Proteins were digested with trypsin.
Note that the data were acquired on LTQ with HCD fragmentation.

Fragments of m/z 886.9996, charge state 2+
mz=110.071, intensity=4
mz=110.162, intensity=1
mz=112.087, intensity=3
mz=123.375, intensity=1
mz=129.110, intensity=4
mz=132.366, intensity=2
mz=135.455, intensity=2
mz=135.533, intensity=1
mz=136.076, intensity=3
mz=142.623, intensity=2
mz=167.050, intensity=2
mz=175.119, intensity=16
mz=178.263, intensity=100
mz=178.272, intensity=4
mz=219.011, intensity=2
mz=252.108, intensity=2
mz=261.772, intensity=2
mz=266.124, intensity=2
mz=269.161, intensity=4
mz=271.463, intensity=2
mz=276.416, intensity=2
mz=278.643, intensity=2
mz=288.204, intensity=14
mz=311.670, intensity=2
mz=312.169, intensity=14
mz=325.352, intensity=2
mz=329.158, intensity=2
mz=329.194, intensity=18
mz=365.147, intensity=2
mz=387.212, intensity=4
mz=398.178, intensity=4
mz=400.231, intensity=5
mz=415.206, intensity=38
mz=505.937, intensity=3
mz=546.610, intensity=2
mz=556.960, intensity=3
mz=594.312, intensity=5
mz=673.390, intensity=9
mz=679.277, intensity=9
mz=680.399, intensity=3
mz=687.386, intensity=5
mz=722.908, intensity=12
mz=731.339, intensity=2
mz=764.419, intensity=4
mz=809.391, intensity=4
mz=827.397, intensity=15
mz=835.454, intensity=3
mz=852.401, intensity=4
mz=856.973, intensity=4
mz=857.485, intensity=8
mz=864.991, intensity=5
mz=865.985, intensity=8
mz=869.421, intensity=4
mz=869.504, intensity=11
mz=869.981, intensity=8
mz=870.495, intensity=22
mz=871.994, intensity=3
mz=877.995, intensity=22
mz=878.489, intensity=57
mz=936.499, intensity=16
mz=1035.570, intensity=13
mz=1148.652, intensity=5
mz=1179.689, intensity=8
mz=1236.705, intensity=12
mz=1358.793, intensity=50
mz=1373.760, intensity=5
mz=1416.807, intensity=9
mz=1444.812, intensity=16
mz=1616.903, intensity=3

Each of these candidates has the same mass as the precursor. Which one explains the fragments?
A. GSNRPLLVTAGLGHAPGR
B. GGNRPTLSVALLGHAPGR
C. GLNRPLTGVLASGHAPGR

Option A: GSNRPLLVTAGLGHAPGR.

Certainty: 0.99
Peaks accounted for: [(110.071, "imm. H"), (112.087, "imm. R-NH3"), (175.119, "y1+"), (266.124, "internal GHA"), (312.169, "y3-NH3+"), (329.194, "y3+"), (387.212, "a4+"), (398.178, "b4-NH3+"), (400.231, "y4+"), (415.206, "b4+"), (594.312, "y6+"), (687.386, "b14++"), (722.908, "b15++"), (764.419, "y8+"), (835.454, "y9+"), (877.995, "prec-H2O++"), (878.489, "prec-NH3++"), (936.499, "y10+"), (1035.570, "y11+"), (1148.652, "y12+"), (1179.689, "b12+"), (1236.705, "b13+"), (1358.793, "y14+"), (1373.760, "b14+"), (1416.807, "a15+"), (1444.812, "b15+")]